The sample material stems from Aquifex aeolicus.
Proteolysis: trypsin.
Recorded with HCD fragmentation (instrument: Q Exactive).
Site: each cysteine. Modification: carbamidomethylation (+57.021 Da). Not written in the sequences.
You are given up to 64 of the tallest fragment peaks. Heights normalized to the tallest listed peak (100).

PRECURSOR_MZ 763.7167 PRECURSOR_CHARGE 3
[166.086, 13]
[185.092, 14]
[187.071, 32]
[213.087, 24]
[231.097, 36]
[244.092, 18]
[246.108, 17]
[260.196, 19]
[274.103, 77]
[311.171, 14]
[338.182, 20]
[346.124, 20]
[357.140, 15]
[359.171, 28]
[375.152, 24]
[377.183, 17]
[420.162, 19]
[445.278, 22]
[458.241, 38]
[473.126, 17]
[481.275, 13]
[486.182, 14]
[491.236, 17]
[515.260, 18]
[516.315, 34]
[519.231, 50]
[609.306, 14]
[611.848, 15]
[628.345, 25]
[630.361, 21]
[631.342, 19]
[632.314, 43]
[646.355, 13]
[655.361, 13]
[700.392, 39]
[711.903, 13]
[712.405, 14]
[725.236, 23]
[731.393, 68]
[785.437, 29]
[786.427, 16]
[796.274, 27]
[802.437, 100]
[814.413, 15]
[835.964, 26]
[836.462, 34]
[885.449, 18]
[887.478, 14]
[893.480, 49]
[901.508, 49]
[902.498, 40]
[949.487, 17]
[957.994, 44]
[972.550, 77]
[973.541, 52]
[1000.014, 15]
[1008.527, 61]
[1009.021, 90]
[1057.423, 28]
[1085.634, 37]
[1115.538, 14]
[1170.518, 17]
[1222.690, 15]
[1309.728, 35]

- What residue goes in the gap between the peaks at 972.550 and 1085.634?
  Gap: 113.084 | Match: leucine or isoleucine (L/I) | Residue mass: 113.084

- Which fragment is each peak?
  [(260.20, "y2 +IK"), (445.28, "y4 +GQ"), (516.32, "y5 +A"), (630.36, "y6 +N"), (731.39, "y7 +T"), (802.44, "y8 +A"), (901.51, "y9 +V"), (972.55, "y10 +A"), (1085.63, "y11 +L"), (1222.69, "y12 +H"), (611.85, "y12++"), (1309.73, "y13 +S"), (655.36, "y13++"), (711.90, "y14++ +I"), (785.44, "y15++ +F"), (835.96, "y16++ +T"), (893.48, "y17++ +D"), (957.99, "y18++ +E"), (1008.53, "y19++ +T"), (274.10, "b3 +SGE"), (375.15, "b4 +T"), (646.36, "y13-H2O++"), (949.49, "y18-NH3++"), (1000.01, "y19-NH3++"), (357.14, "b4-H2O"), (486.18, "b5-H2O"), (246.11, "a3"), (187.07, "int. GE"), (213.09, "int. ET-H2O"), (231.10, "int. ET"), (338.18, "int. ISH"), (346.12, "int. TED"), (712.41, "y14++ isotope"), (836.46, "y16++ isotope"), (1009.02, "y19++ isotope")]

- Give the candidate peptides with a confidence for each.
  SGETEDTFISHLAVATNAGQIK (prob. 99%)

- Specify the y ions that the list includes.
  y2, y4, y5, y6, y7, y8, y9, y10, y11, y12, y13, y14, y15, y16, y17, y18 and y19.

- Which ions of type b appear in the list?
  b3 and b4.

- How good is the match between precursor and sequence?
  Calc. m/z 763.7168, error -0.1 ppm.